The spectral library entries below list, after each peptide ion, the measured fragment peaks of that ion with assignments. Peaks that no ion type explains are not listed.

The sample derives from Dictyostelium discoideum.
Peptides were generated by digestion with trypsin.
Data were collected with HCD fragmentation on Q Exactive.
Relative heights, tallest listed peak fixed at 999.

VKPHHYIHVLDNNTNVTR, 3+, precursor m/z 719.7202
1396.738 ... 138 y12 iso1, 1395.732 ... 94 y12, 1282.649 ... 281 y11
1145.599 ... 328 y10, 1046.526 ... 999 y9, 1029.491 ... 79 y9-NH3
965.987 ... 584 y16++ iso1, 965.492 ... 393 y16++, 933.441 ... 593 y8
917.462 ... 253 y15++ iso1, 916.967 ... 127 y15++, 916.417 ... 98 y8-NH3
848.430 ... 403 y14++, 839.929 ... 100 y14-NH3++, 818.414 ... 576 y7
785.381 ... 200 int. PHHYIH, 704.370 ... 177 y6, 648.328 ... 175 int. PHHYI
643.993 ... 230 y16+++, 641.831 ... 48 y11++, 611.644 ... 118 y15+++
590.327 ... 149 y5, 556.311 ... 45 b9++, 551.274 ... 43 int. HHYI
535.243 ... 163 int. PHHY, 506.781 ... 251 b8++, 438.191 ... 44 int. HHY
414.215 ... 140 int. HYI, 372.179 ... 206 int. PHH, 301.131 ... 183 int. HY
275.125 ... 92 int. HH, 273.135 ... 103 int. HY-CO, 235.120 ... 586 int. PH
228.172 ... 107 b2, 207.125 ... 100 int. PH-CO, 175.120 ... 112 y1
Conf.: 0.99

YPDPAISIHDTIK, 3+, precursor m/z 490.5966
997.556 ... 91 y9, 926.523 ... 147 y8, 813.450 ... 219 y7
726.421 ... 26 y6, 653.853 ... 25 y12++, 613.332 ... 119 y5
605.331 ... 25 y11++, 547.815 ... 185 y10++, 499.290 ... 35 y9++
476.271 ... 78 y4, 467.228 ... 24 int. IHDT, 381.176 ... 38 int. PDPA
361.246 ... 40 y3, 354.140 ... 29 int. HDT, 307.171 ... 76 y5++
284.126 ... 143 int. DPA, 282.182 ... 40 int. PAI, 261.125 ... 30 b2
260.197 ... 26 y2, 253.094 ... 79 int. HD, 233.130 ... 24 a2
213.087 ... 321 int. PD, 201.125 ... 26 int. IS, 185.092 ... 227 int. PD-CO
173.129 ... 25 int. IS-CO, 169.098 ... 214 int. PA, 147.113 ... 184 y1
141.103 ... 178 int. PA-CO, 136.076 ... 999 Y immonium, 130.087 ... 126 y1-NH3
129.103 ... 129 y1-H2O, 110.072 ... 133 H immonium
Conf.: 0.99

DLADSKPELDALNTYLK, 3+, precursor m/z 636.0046
1276.685 ... 335 y11, 1258.684 ... 14 y11-H2O, 1179.636 ... 36 y10
1050.585 ... 72 y9, 937.501 ... 60 y8, 856.409 ... 46 b8
839.442 ... 98 y15++, 822.481 ... 65 y7, 803.927 ... 29 y14++
751.435 ... 39 y6, 746.907 ... 33 y13++ iso1, 746.410 ... 24 y13++
702.894 ... 33 y12++, 639.346 ... 99 y11++ iso1, 638.842 ... 66 y11++
638.353 ... 97 y5, 621.325 ... 24 y5-NH3, 526.252 ... 34 int. PELDA
524.309 ... 42 y4, 455.216 ... 51 int. PELD, 423.260 ... 34 y3
379.162 ... 11 int. NTY, 340.188 ... 35 int. PEL, 300.156 ... 37 b3
274.104 ... 12 int. ADS, 265.118 ... 35 int. TY, 260.198 ... 62 y2
229.119 ... 209 b2, 227.103 ... 60 int. PE, 216.135 ... 168 int. SK
216.100 ... 25 int. NT, 201.124 ... 999 a2, 199.109 ... 29 int. PE-CO
198.124 ... 42 int. SK-H2O, 187.072 ... 15 int. AD, 147.114 ... 51 y1
136.076 ... 57 Y immonium
Conf.: 0.99